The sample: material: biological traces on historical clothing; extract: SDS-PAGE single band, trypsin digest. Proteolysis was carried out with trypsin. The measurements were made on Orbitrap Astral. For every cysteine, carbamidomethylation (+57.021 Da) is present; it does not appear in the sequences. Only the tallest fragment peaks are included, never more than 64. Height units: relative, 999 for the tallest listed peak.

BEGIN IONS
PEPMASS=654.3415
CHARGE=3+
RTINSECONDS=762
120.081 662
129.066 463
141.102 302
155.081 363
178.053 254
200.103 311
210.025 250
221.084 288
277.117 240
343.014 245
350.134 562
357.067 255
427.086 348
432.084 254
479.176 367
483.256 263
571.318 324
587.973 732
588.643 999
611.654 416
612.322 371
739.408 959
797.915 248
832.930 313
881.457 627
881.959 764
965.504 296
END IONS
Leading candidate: GAAPAADKADKPEPAPVEAR, 90%
Mods: none
Precursor mass error: +0.6 ppm
Order not fixed by the main ion series: G1-A2, A5-K11, P12-E13, P14-A15, P16-R20
Peak labels: 129.066 [b2] | 200.103 [b3] | 483.256 [y9^2] | 571.318 [y5] | 587.973 [y17^3] | 611.654 [y18^3] | 739.408 [y7] | 832.930 [y16^2] | 881.457 [y17^2] | 881.959 [y17^2 M+1] | 965.504 [y9]